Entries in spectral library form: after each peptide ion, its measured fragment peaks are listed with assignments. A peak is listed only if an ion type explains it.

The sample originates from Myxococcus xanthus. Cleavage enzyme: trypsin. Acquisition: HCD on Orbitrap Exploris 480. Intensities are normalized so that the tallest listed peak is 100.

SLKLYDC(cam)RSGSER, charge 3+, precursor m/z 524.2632
1) 426.193 100 (y7^2+)
2) 442.301 8 (b4)
3) 457.555 29 (y11^3+)
4) 483.708 9 (y8^2+)
5) 495.249 6 (y12^3+)
6) 565.238 36 (y9^2+)
7) 621.780 89 (y10^2+)
8) 685.829 60 (y11^2+)
9) 720.388 12 (b6)
Probability: 90%